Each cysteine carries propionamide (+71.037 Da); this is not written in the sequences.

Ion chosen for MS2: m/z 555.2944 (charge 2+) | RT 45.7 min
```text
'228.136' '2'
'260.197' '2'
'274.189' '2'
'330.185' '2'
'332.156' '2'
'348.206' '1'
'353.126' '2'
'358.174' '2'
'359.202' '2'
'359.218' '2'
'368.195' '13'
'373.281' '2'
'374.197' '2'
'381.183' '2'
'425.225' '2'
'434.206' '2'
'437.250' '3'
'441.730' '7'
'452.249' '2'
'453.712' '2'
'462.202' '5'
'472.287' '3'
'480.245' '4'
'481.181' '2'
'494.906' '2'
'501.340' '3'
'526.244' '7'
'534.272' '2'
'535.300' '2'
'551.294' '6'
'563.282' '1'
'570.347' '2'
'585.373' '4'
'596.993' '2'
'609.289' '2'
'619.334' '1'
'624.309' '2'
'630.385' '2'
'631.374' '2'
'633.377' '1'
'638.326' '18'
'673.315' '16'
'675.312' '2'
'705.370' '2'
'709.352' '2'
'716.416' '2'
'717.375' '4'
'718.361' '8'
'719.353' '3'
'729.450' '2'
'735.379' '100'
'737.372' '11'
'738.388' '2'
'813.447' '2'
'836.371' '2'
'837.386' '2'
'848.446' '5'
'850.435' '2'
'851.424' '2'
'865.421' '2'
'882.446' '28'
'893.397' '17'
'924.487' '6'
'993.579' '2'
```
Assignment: AGVFPSNYVR, 99%
PTMs: none | Bonds covered: 6 of 9 | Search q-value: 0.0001 | Precursor neutral mass: 1108.574 Da | Order taken from the database: A1-V3, V9-R10
Interpreted peaks: 735.379: y6 | 882.446: y7 | 638.326: y5 | 368.195: y6^2 | 718.361: y6-17 | 441.730: y7^2 | 551.294: y4 | 462.202: int. PSNY | 717.375: y6-18 | 437.250: y3 | 534.272: y4-17 | 865.421: y7-17 | 228.136: b3 | 274.189: y2
Apparently also in the isolation window: SEGYFGMYR (2+, m/z 555.25): 526.244: y4 | 673.315: y5 | 836.371: y6 | 893.397: y7

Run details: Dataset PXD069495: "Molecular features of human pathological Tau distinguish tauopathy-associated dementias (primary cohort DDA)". The sample material stems from Homo sapiens. Sample conditions: material: cerebral cortex; clinical group: chronic traumatic encephalopathy; extract: sarkosyl-insoluble fraction. Cleavage enzyme: trypsin. These spectra were measured on timsTOF Pro.